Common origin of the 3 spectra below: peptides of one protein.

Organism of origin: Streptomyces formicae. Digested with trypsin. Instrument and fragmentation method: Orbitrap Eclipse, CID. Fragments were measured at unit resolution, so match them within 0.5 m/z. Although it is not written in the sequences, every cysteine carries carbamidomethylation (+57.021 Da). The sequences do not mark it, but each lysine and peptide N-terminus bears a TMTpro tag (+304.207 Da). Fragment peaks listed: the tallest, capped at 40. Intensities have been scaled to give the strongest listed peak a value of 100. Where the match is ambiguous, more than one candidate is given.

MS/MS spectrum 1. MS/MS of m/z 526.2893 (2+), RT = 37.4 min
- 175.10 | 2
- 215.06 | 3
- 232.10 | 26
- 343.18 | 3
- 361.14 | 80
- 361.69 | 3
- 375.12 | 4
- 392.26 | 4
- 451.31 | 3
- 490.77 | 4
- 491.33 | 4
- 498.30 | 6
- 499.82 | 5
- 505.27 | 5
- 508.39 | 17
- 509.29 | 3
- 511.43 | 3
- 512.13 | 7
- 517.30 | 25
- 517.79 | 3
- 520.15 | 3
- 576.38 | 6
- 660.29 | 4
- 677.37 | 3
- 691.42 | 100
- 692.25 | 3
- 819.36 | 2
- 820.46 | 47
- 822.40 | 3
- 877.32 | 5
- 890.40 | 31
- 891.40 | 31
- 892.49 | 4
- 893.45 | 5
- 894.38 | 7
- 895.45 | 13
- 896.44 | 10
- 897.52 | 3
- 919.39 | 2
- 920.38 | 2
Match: SLADEGR (firm, 99%)
Annotation:
  175.10 y1
  232.10 y2
  361.14 y3
  660.29 y6
  392.26 b1
  505.27 b2
  576.38 b3
  691.42 b4
  820.46 b5
  877.32 b6
  215.06 y2-NH3
  343.18 y3-H2O
  517.30 p-H2O++
  692.25 b4 M+1

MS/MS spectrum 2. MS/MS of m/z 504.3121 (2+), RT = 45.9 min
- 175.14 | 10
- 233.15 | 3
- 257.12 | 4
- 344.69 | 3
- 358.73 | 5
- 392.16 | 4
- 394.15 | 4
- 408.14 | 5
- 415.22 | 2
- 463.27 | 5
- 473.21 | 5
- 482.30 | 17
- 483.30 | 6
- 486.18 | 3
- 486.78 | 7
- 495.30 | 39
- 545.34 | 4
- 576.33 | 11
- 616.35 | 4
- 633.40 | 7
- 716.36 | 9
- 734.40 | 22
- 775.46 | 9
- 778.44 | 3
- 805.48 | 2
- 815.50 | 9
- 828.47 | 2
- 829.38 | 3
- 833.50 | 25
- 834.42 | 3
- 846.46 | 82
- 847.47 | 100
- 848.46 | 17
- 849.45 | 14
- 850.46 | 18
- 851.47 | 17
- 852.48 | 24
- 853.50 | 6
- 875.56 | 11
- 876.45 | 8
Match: SALGTVR (firm, 99%)
Annotation:
  175.14 y1
  545.34 y5
  616.35 y6
  392.16 b1
  463.27 b2
  576.33 b3
  633.40 b4
  734.40 b5
  833.50 b6
  257.12 y2-NH3
  415.22 y4-NH3
  716.36 b5-H2O
  815.50 b6-H2O
  805.48 a6
  495.30 p-H2O++
  834.42 b6 M+1

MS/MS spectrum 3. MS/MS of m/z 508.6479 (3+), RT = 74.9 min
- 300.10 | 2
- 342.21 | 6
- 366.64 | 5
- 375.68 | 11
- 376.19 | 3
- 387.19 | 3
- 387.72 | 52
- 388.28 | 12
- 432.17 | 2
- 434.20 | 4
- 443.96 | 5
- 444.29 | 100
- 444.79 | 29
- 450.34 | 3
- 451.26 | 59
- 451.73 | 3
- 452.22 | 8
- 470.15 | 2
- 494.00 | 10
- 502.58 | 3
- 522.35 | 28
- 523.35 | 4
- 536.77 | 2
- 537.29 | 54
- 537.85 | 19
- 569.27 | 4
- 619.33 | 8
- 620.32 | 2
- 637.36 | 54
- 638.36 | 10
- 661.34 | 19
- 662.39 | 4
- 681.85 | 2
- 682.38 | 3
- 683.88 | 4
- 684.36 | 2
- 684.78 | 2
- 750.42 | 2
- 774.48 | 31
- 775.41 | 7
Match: EVGALLDAK (firm, 99%)
Annotation:
  451.26 y1
  522.35 y2
  637.36 y3
  750.42 y4
  375.68 y4++
  434.20 b1
  661.34 b4
  774.48 b5
  387.72 b5++
  444.29 b6++
  537.29 b8++
  619.33 y3-H2O
  523.35 y2 M+1
  638.36 y3 M+1
  662.39 b4 M+1
  775.41 b5 M+1

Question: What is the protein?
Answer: Putative ABC transporter ATP-binding protein (KY5_0647, A0A291Q2E5).

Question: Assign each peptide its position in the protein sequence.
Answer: EVGALLDAK (74-82), SLADEGR (172-178), SALGTVR (218-224).

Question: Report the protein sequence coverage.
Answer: The covered part amounts to 23 of 314 residues (7%).